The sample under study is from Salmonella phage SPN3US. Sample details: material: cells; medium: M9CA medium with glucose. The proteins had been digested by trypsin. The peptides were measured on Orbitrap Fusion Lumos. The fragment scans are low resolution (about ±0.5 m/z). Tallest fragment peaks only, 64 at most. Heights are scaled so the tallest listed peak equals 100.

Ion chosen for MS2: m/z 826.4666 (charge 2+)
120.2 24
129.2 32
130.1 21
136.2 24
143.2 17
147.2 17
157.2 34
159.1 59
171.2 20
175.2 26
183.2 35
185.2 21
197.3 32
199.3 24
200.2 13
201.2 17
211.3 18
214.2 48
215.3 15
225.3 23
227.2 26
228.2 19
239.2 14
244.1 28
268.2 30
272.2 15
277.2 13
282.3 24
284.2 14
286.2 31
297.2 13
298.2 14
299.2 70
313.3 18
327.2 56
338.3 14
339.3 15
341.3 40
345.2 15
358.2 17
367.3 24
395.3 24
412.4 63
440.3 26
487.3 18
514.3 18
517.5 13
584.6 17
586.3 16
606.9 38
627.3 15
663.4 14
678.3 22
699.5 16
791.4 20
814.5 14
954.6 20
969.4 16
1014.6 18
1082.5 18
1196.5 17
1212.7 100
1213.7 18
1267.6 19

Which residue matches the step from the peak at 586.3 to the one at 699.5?
The residue mass of leucine or isoleucine (L/I) is 113.1, which matches the gap of 113.2.

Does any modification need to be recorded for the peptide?
No modification to report.

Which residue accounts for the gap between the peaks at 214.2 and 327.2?
The spacing of 113.0 matches leucine or isoleucine (L/I), whose residue mass is 113.1.

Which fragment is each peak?
  147.2 y1 +K
  244.1 y2 +P
  358.2 y3 +N
  487.3 y4 +E
  586.3 y5 +V
  699.5 y6 +I
  814.5 y7 +D
  1014.6 y9 +SL
  1212.7 y11 +PT
  606.9 y11²⁺
  663.4 y12²⁺ +L
  157.2 b2 +GV
  214.2 b3 +G
  327.2 b4 +L
  440.3 b5 +L
  227.2 y2-NH3
  129.2 a2
  299.2 a4
  412.4 a5
  1213.7 y11+i

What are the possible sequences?
GVGLLPTSLDIVENPK [firm, 99%]

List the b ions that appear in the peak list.
b2, b3, b4 and b5.